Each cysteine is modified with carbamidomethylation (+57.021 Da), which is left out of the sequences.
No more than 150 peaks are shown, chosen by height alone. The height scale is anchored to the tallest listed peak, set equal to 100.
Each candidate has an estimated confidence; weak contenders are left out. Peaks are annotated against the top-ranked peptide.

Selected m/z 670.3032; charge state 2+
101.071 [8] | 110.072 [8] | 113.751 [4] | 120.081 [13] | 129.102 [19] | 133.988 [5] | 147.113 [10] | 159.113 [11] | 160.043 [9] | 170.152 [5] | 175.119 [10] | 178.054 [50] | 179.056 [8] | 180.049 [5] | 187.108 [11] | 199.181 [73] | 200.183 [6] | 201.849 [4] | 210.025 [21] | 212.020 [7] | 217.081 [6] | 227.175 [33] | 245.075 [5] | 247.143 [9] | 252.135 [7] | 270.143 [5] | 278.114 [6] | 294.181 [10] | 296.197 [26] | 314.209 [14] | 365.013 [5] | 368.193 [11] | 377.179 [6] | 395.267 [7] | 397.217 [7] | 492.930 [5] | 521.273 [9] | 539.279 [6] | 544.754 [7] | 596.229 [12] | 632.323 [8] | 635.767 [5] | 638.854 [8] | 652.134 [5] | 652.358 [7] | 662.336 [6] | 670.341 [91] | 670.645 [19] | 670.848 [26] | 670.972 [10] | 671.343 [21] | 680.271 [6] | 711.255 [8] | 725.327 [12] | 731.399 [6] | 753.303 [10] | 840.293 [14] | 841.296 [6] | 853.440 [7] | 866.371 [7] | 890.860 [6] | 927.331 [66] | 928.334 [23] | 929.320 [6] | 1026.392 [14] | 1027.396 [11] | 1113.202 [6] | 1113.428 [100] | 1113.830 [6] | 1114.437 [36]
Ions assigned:
- 175.119: y1 +R
- 596.229: y4 +CTC
- 711.255: y5 +D
- 840.293: y6 +E
- 927.331: y7 +S
- 1026.392: y8 +V
- 1113.428: y9 +S
- 227.175: b2 +LI
- 314.209: b3 +S
- 296.197: b3-18
- 395.267: b4-18
- 199.181: a2
- 159.113: int(SV-28)
- 187.108: int(SV)
- 217.081: int(SE)
- 245.075: int(ED)
- 200.183: a2 13C
- 841.296: y6 13C
- 928.334: y7 13C
- 1027.396: y8 13C
- 1114.437: y9 13C
Proposed sequence: LISVSEDCTCR [almost certain]
Modified residues: only the fixed ones
Elemental formula: C52H90N16O21S2
Error: +0.8 ppm
Matched intensity: 48%
Cleavages seen: 7 of 10
Protein's organism: Saccharomyces cerevisiae
Neutral mass: 1338.592 Da
Order not shown by the fragments: C8-C10

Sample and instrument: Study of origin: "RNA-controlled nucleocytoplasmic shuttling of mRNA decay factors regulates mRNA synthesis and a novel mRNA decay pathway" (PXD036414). The biological material was derived from Saccharomyces cerevisiae. Conditions of this sample: treatment: anti-FLAG pull-down (bait Xrn1-FLAG); extract: SDS-PAGE in-gel tryptic digest. Enzymatic digestion was performed using trypsin. MS2 spectra: HCD, acquired on Q Exactive.